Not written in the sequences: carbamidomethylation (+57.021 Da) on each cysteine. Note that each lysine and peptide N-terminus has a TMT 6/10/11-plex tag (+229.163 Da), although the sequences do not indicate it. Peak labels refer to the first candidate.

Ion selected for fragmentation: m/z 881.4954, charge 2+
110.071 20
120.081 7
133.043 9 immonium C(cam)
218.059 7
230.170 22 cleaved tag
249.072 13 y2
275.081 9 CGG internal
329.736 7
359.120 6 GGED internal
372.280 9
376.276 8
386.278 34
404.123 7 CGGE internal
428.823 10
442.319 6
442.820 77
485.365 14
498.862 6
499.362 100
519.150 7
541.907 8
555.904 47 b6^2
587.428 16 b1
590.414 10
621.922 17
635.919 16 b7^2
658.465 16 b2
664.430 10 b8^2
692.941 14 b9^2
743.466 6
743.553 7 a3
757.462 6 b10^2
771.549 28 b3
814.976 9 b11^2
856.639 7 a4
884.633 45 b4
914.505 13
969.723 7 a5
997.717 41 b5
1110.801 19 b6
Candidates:
  KALLLLCGGEDD [0.99]
Precursor error: +0.8 ppm; Matched intensity: 49%; Protein: Annexin A5 (Anxa5, P48036); Species: Mus musculus; Observed mass: 1760.976 Da

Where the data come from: The specimen is from Mus musculus. Conditions of this sample: strain: C57BL/6N; sex: male and female mixed in TMT set. Digestion enzyme: trypsin. Fragmentation: HCD; instrument: Orbitrap Exploris 240.